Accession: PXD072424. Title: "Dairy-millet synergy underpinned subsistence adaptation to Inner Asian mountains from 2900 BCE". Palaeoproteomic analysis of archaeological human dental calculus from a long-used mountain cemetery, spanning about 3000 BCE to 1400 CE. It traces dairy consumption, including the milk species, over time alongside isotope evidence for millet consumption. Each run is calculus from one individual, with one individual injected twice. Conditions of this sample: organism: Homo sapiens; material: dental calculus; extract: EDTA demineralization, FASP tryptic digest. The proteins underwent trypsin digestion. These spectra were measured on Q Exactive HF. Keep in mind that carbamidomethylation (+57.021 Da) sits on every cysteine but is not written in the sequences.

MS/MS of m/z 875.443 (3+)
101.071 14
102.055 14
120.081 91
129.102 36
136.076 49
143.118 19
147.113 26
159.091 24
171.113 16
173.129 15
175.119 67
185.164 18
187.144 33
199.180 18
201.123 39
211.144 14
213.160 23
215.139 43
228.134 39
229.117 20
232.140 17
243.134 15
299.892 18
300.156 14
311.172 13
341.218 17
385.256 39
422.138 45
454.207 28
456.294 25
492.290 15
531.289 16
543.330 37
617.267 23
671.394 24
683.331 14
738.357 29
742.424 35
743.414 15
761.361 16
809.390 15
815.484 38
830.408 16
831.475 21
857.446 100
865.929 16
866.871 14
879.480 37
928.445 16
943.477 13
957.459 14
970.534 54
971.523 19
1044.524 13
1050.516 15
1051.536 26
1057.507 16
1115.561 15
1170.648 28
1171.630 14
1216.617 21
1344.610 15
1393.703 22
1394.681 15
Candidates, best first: {"AGTWYSLAM[+15.9949]AASDISLLDAQSAPLR": "90%"}
Molecular formula: C115H182N30O38S
Matched intensity: 32%
Bond coverage: 9 of 24
Peptide ends: one end was not made by the enzyme
Residues the ladder does not order: A1-I14, S15-L16, P23-L24
Peak annotations: a2 (101.071) | imm Y (136.076) | imm W (159.091) | y1 (175.119) | internal-LDA (300.156) | y3 (385.256) | y4 (456.294) | y5 (543.330) | y6 (671.394) | y7 (742.424) | b7-18 (761.361) | y8 (857.446) | y9 (970.534) | y11 (1170.648)